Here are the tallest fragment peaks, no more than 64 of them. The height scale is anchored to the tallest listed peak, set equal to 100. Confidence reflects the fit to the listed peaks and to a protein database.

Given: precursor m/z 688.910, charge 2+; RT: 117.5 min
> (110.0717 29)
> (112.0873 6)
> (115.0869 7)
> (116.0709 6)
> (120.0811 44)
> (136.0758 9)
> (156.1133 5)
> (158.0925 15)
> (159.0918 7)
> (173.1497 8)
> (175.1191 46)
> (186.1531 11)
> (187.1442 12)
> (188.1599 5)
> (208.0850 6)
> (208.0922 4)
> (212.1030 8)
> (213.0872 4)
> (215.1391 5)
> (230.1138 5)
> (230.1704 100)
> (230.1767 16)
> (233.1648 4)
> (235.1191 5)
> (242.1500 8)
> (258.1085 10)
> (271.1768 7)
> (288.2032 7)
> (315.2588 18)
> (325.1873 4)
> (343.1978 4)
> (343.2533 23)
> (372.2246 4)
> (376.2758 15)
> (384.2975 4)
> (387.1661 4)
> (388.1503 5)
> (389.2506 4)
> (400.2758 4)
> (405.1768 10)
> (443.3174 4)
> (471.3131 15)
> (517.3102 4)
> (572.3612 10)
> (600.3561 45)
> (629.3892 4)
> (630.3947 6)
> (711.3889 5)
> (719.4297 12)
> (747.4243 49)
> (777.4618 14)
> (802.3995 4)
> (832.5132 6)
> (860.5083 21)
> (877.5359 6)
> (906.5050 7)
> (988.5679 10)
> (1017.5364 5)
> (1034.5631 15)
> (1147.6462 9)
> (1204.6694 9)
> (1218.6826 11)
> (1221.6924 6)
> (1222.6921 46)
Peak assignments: [(175.1191, "y1"), (288.2032, "y2"), (389.2506, "y3"), (517.3102, "y4"), (630.3947, "y5"), (777.4618, "y6"), (906.5050, "y7"), (1034.5631, "y8"), (343.2533, "b1"), (471.3131, "b2"), (600.3561, "b3"), (747.4243, "b4"), (860.5083, "b5"), (988.5679, "b6"), (158.0925, "y1-NH3"), (271.1768, "y2-NH3"), (372.2246, "y3-NH3"), (1017.5364, "y8-NH3"), (315.2588, "a1"), (443.3174, "a2"), (572.3612, "a3"), (719.4297, "a4"), (832.5132, "a5"), (187.1442, "internal TL-CO"), (212.1030, "internal QT-H2O"), (215.1391, "internal TL"), (230.1138, "internal QT"), (242.1500, "internal LQ"), (258.1085, "internal QE"), (325.1873, "internal LQT-H2O"), (343.1978, "internal LQT"), (387.1661, "internal QEF-H2O"), (405.1768, "internal QEF"), (112.0873, "R-NH3 immonium"), (120.0811, "F immonium"), (230.1704, "cleaved tag")]
Proposed sequence: [TMT6plex]-LQEFLQTLR
Probability: 99%
Mods: a TMT 6/10/11-plex tag on the N-terminus | Theoretical neutral mass: 1375.8026 Da | Intensity explained: 69% | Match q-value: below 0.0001 | Species: Homo sapiens | Neutral mass: 1375.805 Da | Stretches of unproven order: none

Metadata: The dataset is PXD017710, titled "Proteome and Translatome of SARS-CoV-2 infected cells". The material is from Homo sapiens. Sample conditions: run type: fraction series; material: cells; fraction: 7. The proteins were cleaved with trypsin. Run on Q Exactive HF, fragmented with HCD.